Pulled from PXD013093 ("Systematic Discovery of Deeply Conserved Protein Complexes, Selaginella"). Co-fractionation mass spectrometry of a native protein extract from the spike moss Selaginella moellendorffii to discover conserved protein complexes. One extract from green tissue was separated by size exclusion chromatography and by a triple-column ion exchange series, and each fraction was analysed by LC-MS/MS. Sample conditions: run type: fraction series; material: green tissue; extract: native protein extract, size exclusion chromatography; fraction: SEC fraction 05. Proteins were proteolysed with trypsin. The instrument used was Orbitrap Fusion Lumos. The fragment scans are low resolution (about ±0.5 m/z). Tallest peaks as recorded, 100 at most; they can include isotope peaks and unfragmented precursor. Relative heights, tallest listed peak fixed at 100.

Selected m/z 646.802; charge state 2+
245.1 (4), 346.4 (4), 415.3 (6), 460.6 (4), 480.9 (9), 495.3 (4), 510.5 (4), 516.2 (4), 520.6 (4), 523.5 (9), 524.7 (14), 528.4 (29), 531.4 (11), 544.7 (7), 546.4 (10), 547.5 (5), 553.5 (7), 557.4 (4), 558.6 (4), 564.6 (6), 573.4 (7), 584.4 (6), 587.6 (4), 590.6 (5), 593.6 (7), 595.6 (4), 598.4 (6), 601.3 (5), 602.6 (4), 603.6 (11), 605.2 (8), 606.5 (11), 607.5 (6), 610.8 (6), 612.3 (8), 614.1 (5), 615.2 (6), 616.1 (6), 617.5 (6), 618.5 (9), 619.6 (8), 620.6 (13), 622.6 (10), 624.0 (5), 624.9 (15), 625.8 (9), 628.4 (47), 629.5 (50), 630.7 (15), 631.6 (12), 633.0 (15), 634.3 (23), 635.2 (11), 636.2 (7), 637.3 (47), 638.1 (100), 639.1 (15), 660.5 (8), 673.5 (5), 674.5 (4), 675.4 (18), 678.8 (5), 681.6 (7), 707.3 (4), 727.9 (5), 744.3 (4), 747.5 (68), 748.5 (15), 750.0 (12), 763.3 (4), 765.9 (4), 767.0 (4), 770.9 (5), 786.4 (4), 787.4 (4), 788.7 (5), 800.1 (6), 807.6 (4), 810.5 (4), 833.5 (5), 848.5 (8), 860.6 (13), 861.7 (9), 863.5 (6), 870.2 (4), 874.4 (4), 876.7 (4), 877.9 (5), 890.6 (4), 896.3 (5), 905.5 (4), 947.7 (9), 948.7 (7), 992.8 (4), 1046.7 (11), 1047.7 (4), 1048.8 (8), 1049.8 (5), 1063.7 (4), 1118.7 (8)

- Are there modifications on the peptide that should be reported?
  No reportable modification.

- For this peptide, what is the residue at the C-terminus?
  The residue is arginine (R).

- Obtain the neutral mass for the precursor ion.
  Computed: 1291.589 Da. Method: (m/z − 1.00728) × 2.

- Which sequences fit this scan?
  - DETSISENEIR [confident]

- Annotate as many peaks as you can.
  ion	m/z
y4	531.4
y5	660.5
y6	747.5
y7	860.6
y8	947.7
b2	245.1
b3	346.4
b5	546.4
b10	1118.7
b4-H2O	415.3
b5-H2O	528.4
a8	848.5
prec-H2O²⁺	638.1
b5+i	547.5
y6+i	748.5
y7+i	861.7
y8+i	948.7

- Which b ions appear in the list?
  b2, b3, b5 and b10.